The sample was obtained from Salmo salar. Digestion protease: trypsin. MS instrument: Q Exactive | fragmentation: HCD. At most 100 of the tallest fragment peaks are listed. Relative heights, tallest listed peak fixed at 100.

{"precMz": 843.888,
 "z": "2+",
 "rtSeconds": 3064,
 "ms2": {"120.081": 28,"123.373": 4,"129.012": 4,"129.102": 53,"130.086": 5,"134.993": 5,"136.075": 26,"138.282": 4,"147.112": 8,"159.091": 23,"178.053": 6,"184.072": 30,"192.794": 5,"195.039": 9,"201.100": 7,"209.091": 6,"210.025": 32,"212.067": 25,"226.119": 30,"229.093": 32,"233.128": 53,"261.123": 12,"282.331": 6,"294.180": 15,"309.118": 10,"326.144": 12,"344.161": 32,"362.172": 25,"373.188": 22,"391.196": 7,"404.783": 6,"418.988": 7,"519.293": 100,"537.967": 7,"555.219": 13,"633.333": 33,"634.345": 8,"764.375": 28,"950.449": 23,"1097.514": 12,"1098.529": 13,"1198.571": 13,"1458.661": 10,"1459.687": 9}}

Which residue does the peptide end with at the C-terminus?
K (lysine).

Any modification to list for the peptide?
None to report.

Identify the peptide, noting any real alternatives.
NNPYTFWMNPQFK - 99%

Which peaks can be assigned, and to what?
mz,ion
519.293,y4
233.128,int(PY-CO)
129.102,y1-H2O
633.333,y5
229.093,b2
344.161,int(PYT-H2O)
226.119,int(PQ)
120.081,immonium F
764.375,y6
136.075,immonium Y
362.172,int(PYT)
212.067,b2-NH3
950.449,y7
159.091,immonium W
373.188,int(PQF)
294.180,y2
1198.571,y9
326.144,b3
261.123,int(PY)
1097.514,y8
1458.661,y11
309.118,b3-NH3
147.112,y1
201.100,a2
130.086,y1-NH3

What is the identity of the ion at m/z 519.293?
You are looking at y4 at m/z 519.293, which corresponds to the last 4 residues (PQFK), charge 1+.

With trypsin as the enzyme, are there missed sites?
Missed sites: 0.

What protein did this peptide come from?
calpain-2 (LOC106589959, A0A1S3Q7N2), residues 375 to 387.